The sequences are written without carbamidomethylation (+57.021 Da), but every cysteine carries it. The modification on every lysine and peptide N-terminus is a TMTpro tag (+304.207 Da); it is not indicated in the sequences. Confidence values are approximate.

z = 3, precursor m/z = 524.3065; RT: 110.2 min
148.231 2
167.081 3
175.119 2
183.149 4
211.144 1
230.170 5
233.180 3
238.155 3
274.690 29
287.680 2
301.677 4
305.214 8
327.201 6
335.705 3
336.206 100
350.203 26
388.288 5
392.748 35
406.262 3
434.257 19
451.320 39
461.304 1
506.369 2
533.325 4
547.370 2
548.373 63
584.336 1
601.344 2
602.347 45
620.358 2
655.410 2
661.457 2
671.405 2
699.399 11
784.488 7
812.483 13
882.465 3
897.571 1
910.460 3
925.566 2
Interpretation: EVS(+79.97)PLLPK 0.99
Mods: phosphorylation on S3; Chemical formula: C57[13C]14H122N11[15N]4O21P; Theoretical neutral mass: 1569.9028 Da; Protein match: Zinc finger homeobox protein 3 (ZFHX3, Q15911); Protein positions: 3430-3437
What each peak is:
183.149  internal-PL-CO
211.144  internal-PL
274.690  y(2) 2+
305.214  tag ion
406.262  a(1)
434.257  b(1)
451.320  y(1)
533.325  b(2)
548.373  y(2)
602.347  b(3)-H3PO4
661.457  y(3)
699.399  b(4)-H3PO4
812.483  b(5)-H3PO4
882.465  a(5)
910.460  b(5)
925.566  b(6)-H3PO4

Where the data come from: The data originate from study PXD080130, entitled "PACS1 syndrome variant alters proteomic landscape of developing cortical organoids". The sample originates from Homo sapiens. The sample: material: cortical organoids. Proteins were subjected to digestion with trypsin. The instrument in this experiment was Orbitrap Fusion Lumos; ions were fragmented by HCD.